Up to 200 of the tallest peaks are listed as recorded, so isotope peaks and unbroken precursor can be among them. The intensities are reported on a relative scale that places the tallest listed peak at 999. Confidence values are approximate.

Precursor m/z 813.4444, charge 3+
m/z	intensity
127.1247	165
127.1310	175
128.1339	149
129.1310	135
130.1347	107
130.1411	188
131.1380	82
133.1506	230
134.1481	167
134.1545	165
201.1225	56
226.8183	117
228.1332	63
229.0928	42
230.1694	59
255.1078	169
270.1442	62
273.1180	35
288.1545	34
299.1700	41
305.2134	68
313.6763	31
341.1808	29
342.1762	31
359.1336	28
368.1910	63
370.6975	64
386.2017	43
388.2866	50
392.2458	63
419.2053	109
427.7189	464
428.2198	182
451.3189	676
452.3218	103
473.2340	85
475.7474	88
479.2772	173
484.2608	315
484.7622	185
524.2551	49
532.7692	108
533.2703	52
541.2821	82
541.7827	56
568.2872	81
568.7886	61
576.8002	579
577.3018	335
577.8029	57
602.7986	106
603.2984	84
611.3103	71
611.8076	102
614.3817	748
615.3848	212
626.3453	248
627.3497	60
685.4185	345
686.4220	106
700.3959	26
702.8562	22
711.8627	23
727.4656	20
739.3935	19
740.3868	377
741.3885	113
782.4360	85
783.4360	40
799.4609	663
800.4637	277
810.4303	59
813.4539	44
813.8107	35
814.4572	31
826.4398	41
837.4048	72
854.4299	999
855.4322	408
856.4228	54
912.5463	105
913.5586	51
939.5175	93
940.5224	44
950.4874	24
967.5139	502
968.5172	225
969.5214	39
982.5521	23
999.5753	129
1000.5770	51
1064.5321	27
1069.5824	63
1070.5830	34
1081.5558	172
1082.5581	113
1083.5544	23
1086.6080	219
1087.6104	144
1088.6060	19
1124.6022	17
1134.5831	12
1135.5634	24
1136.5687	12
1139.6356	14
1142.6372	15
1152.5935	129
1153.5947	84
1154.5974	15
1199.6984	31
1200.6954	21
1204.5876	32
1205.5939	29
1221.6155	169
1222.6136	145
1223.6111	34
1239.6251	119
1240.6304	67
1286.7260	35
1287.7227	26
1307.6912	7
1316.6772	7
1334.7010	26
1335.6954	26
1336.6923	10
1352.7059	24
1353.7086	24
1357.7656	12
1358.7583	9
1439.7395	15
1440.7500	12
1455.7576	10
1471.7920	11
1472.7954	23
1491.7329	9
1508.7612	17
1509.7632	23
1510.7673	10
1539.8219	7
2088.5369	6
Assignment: [TMTpro]-SSFNNINASISSINAYK[TMTpro] (99%)
Elemental formula: C95[13C]14H174N24[15N]4O34
Explained intensity: 73%
Bonds covered: 16 of 16
Precursor neutral mass: 2437.311 Da
Assignments: 451.32 y1 +K[TMTpro], 614.38 y2 +Y, 685.42 y3 +A, 799.46 y4 +N, 912.55 y5 +I, 999.58 y6 +S, 1086.61 y7 +S, 1199.70 y8 +I, 1286.73 y9 +S, 1357.77 y10 +A, 1471.79 y11 +N, 392.25 b1 +[TMTpro]-S, 479.28 b2 +S, 626.35 b3 +F, 740.39 b4 +N, 854.43 b5 +N, 967.51 b6 +I, 1081.56 b7 +N, 1152.59 b8 +A, 1239.63 b9 +S, 1352.71 b10 +I, 1439.74 b11 +S, 782.44 y4-NH3, 982.55 y6-NH3, 1069.58 y7-NH3, 837.40 b5-NH3, 950.49 b6-NH3, 1064.53 b7-NH3, 1134.58 b8-H2O, 1135.56 b8-NH3, 1221.62 b9-H2O, 1334.70 b10-H2O, 1508.76 b12-H2O, 826.44 a5, 939.52 a6, 1124.60 a8, 201.12 int. SI, 228.13 int. NI, 229.09 int. NN, 255.11 int. NAS-H2O, 270.14 int. SIS-H2O, 273.12 int. NAS, 288.15 int. SIS, 299.17 int. INA, 342.18 int. NNI, 386.20 int. INAS, 305.21 whole tag, 127.12 reporter, 127.13 reporter, 128.13 reporter, 129.13 reporter, 130.13 reporter, 130.14 reporter, 131.14 reporter, 133.15 reporter, 134.15 reporter, 134.15 reporter, 452.32 y1+i, 615.38 y2+i, 627.35 b3+i, 686.42 y3+i, 741.39 b4+i, 783.44 y4-NH3+i, 800.46 y4+i, 855.43 b5+i, 940.52 a6+i, 968.52 b6+i, 969.52 b6+2i, 1000.58 y6+i, 1070.58 y7-NH3+i, 1082.56 b7+i, 1083.55 b7+2i, 1087.61 y7+i, 1088.61 y7+2i, 1136.57 b8-NH3+i, 1153.59 b8+i, 1154.60 b8+2i, 1200.70 y8+i, 1222.61 b9-H2O+i, 1223.61 b9-H2O+2i, 1240.63 b9+i, 1287.72 y9+i, 1335.70 b10-H2O+i, 1336.69 b10-H2O+2i, 1353.71 b10+i, 1358.76 y10+i, 1440.75 b11+i, 1509.76 b12-H2O+i, 1510.77 b12-H2O+2i

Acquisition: Proteolysis was carried out with trypsin. The instrument used was Orbitrap Fusion Lumos.